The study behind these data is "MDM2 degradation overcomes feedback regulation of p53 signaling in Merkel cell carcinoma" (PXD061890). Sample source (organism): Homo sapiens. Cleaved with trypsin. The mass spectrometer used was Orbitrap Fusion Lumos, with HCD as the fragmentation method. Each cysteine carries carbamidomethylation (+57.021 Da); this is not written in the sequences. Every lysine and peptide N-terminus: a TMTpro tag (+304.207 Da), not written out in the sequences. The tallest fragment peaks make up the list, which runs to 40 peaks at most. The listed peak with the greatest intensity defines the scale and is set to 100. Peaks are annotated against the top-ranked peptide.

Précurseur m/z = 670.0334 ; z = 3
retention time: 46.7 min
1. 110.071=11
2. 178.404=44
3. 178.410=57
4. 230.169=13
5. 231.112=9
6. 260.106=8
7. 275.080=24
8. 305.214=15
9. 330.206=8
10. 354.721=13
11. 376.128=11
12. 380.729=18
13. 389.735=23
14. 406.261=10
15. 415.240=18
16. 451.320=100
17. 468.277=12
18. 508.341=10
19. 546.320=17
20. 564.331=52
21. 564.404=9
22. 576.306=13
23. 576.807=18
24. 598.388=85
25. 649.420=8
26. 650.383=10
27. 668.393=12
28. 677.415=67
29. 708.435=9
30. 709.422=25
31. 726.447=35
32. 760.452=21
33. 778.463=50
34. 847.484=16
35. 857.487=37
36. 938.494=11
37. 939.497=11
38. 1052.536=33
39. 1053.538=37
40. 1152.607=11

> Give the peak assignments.
260.106 [int. MQ], 275.080 [int. CN], 305.214 [cleaved tag], 376.128 [int. TCN], 406.261 [b_1], 451.320 [y_1], 546.320 [b_3-H2O], 564.331 [b_3], 598.388 [y_2], 649.420 [a_4], 677.415 [b_4], 708.435 [y_3-H2O], 709.422 [y_3-NH3], 726.447 [y_3], 760.452 [b_5-H2O], 778.463 [b_5], 857.487 [y_4], 938.494 [b_6], 939.497 [b_6 iso1], 1052.536 [b_7], 1053.538 [b_7 iso1]

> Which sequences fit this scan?
TGTLTCNVMQFK, 0.99

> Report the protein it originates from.
Phospholipid-transporting ATPase IA (ATP8A1, Q9Y2Q0), residues 411 to 422.

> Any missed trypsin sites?
None present.

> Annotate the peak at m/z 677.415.
The ion at m/z 677.415 is b_4, corresponding to the first 4 residues (TGTL), charge 1+.